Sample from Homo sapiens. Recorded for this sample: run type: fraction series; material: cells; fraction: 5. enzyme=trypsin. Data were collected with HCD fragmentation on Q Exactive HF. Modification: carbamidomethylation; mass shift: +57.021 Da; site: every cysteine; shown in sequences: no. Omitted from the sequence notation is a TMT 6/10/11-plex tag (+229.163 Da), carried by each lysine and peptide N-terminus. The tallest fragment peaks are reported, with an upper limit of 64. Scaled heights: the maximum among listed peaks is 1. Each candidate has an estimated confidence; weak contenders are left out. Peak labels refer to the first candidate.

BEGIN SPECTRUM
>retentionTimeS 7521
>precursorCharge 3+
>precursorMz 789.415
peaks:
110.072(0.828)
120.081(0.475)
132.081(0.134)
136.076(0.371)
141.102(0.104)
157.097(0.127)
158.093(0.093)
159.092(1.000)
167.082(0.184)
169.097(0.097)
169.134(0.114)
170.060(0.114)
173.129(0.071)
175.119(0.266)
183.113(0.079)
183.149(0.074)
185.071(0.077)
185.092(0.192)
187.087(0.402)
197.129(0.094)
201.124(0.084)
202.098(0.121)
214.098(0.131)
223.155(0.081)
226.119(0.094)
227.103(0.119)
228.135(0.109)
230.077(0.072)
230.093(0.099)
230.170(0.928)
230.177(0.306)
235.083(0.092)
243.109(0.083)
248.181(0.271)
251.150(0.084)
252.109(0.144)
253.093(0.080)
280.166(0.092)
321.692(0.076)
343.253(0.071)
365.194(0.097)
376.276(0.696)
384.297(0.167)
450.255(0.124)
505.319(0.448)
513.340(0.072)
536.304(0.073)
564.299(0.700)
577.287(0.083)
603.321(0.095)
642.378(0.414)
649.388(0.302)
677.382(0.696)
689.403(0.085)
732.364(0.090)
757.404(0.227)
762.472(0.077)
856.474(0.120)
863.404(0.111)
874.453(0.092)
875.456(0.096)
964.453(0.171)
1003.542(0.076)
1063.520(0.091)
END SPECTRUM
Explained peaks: y1 = 175.119 | y5 = 603.321 | y6 = 732.364 | y7 = 863.404 | y8 = 964.453 | y9 = 1063.520 | b2 = 450.255 | b3 = 564.299 | b4 = 677.382 | y1-17 = 158.093 | a3 = 536.304 | a4 = 649.388 | Imm-Y = 136.076 | intact tag = 230.170
Interpretation: GYNLLPSITDVTMENNLSR [near certain, 99%]
Modified residues: only the fixed ones
Formula: C99[13C]4H169N26[15N]O34S
Theoretical neutral mass: 2365.2151 Da
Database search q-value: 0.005
Species: Homo sapiens
Neutral mass: 2365.223 Da
Order taken from the database: G1-Y2, L5-D10, N15-S18